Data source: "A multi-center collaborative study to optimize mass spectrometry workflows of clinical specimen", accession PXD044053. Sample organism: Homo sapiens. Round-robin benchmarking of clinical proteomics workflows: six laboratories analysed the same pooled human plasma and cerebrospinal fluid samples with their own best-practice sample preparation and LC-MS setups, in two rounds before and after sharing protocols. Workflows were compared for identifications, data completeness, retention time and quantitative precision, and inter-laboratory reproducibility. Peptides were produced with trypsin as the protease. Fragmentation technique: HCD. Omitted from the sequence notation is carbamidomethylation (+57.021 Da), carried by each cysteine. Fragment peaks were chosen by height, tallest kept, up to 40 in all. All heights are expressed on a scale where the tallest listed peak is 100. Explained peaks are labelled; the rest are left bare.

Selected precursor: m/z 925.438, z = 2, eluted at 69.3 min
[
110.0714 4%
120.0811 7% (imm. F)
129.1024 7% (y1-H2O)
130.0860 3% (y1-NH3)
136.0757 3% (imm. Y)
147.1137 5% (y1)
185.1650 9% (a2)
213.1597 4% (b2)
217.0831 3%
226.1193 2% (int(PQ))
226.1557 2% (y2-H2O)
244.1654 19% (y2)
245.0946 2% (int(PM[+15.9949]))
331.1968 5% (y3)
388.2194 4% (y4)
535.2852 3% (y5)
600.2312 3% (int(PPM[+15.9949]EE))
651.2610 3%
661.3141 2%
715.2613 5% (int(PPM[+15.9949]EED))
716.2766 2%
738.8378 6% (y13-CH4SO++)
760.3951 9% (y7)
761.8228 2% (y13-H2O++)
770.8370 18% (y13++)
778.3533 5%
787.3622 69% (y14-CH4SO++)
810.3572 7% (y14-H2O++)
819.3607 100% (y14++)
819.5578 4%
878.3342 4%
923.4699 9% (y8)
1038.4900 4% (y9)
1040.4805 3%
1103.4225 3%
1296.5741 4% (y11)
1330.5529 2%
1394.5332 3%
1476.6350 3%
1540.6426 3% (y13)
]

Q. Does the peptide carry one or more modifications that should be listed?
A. Yes, namely oxidation on M5.

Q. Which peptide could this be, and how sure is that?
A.
#1 LVPPM[+15.9949]EEDYPQFGSPK: confident, 99%

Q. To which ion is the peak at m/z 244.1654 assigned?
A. The signal at m/z 244.1654 is annotated y2: the last 2 residues (PK), charge 1+.